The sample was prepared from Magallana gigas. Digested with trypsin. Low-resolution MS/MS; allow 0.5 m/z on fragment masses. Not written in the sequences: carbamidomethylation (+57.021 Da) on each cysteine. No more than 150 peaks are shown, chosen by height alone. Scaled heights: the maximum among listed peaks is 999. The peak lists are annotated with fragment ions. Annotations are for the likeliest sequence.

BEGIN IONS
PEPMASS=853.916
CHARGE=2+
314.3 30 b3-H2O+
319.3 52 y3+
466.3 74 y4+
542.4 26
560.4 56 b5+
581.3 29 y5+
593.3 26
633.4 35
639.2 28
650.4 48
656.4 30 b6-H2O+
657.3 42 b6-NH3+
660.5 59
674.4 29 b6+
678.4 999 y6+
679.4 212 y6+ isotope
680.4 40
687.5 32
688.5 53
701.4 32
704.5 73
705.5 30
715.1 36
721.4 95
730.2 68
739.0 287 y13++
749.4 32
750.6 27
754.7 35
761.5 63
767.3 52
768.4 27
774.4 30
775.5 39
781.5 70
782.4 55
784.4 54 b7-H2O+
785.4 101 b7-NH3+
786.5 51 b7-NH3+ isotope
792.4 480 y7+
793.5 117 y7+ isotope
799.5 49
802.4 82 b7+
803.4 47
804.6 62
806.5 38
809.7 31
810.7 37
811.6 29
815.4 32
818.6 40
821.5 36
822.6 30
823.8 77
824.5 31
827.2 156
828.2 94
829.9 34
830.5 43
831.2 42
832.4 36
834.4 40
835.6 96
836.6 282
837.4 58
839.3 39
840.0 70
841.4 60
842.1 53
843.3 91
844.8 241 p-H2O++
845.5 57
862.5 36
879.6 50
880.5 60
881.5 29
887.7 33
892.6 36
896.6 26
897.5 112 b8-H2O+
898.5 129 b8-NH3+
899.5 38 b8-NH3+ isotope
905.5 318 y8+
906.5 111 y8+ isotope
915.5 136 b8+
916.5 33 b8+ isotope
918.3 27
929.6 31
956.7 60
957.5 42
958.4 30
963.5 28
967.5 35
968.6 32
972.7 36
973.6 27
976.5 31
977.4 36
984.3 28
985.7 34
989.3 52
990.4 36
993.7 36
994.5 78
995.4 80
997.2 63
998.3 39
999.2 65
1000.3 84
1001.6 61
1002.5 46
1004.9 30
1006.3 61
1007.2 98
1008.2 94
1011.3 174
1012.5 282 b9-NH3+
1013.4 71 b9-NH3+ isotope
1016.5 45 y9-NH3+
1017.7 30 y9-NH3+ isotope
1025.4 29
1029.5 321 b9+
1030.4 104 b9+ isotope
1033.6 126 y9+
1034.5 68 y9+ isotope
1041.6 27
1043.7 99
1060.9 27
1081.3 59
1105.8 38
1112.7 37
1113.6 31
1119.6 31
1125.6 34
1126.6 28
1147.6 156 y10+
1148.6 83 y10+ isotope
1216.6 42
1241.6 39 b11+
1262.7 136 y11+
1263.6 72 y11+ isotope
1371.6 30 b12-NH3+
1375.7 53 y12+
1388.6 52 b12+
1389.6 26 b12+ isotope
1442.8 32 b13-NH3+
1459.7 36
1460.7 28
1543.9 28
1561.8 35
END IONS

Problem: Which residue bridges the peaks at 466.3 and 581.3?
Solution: The gap is 115.0, which matches aspartate (D), residue mass 115.0.

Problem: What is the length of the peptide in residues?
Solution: The peptide has 15 residues.

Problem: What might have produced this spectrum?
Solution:
1. TETLDNQLNPDFATK [0.99]